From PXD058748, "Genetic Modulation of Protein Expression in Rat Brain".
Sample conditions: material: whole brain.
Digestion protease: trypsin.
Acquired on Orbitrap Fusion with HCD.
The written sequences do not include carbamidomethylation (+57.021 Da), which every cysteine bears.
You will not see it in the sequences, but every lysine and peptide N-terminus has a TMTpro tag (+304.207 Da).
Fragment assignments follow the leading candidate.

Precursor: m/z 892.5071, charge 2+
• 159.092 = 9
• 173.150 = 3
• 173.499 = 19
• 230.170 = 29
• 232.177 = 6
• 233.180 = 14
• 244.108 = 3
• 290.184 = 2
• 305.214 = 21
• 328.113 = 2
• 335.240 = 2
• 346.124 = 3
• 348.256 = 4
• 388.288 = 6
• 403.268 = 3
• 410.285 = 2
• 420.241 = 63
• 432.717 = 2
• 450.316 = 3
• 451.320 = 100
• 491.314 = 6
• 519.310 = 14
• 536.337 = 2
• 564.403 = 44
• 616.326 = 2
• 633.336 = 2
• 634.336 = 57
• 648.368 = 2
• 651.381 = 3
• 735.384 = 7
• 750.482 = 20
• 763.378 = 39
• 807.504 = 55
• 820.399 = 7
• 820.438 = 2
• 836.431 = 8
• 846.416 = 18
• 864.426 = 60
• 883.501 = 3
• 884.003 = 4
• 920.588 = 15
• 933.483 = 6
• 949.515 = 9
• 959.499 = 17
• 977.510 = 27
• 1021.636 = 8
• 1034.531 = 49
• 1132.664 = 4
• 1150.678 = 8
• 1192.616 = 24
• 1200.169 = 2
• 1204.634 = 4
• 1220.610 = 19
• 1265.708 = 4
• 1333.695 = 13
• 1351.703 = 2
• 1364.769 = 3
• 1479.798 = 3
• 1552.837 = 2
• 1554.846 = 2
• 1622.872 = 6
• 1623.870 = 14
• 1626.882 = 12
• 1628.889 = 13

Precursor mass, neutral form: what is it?
M = (m/z − 1.00728) × 2 = 1783.000 Da.

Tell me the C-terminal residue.
K = lysine.

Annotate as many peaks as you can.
{"y1": 451.320, "b1": 420.241, "b5": 864.426, "b3": 634.336, "y4": 807.504, "b7": 1034.531, "y2": 564.403, "b4": 763.378, "b6": 977.510, "a8": 1192.616, "whole tag": 305.214, "y3": 750.482, "b8": 1220.610, "b5-H2O": 846.416, "b6-H2O": 959.499, "y5": 920.588, "b2": 519.310, "b9": 1333.695, "Imm-W": 159.092, "a6": 949.515, "y7": 1150.678, "y6": 1021.636, "a5": 836.431, "a4": 735.384, "a2": 491.314, "y8": 1265.708, "y7-H2O": 1132.664, "parent-H2O^2 iso1": 884.003, "internal-GW": 244.108, "y9": 1364.769, "parent-H2O^2": 883.501, "internal-DET": 346.124, "internal-DET-H2O": 328.113, "b3-H2O": 616.326}

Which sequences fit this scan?
1. DVDETIGWIK [0.99]

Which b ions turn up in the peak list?
b1, b2, b3, b4, b5, b6, b7, b8 and b9.

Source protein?
Spectrin alpha chain, non-erythrocytic 1 (Sptan1, P16086), residues 263 to 272 (shared; other genes: 2).

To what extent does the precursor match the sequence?
That is an error of -0.9 ppm, since the calculated m/z is 892.5079.